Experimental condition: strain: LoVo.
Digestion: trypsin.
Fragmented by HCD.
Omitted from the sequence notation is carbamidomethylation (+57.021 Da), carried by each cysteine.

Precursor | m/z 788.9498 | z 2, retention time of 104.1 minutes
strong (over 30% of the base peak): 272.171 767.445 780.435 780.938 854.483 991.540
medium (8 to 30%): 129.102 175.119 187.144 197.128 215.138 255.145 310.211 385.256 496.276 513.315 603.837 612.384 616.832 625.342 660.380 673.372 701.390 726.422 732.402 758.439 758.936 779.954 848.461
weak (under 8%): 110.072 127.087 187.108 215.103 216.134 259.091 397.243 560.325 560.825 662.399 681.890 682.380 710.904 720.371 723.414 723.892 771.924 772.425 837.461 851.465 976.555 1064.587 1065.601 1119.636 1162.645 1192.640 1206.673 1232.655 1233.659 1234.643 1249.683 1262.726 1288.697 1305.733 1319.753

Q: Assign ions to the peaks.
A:
imm H: 110.072
a1: 129.102
y1: 175.119
internal-TL-28: 187.144
internal-TL-18: 197.128
internal-TL: 215.138
internal-SK: 216.134
y2-17: 255.145
y2: 272.171
y3: 385.256
y8^2: 496.276
y4: 513.315
y9^2: 560.325
y9^2 M+1: 560.825
y10^2: 603.837
y5: 612.384
y11^2: 660.380
y12^2: 710.904
b6: 723.414
y6: 726.422
precursor-17^2: 780.435
precursor-17^2 M+1: 780.938
y7-17: 837.461
b7: 851.465
y7: 854.483
y8: 991.540
b9: 1064.587
y9: 1119.636
b10: 1192.640
y10: 1206.673
b11-17: 1288.697
b11: 1305.733
y11: 1319.753

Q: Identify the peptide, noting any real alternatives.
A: [Carbamyl]-ITLSKHQNVQLPR
Estimated confidence: 0.95
Close rivals: none

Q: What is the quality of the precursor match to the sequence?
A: The deviation from the calculated m/z of 788.9495 is +0.3 ppm.

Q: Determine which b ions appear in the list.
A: b6, b7, b9, b10 and b11.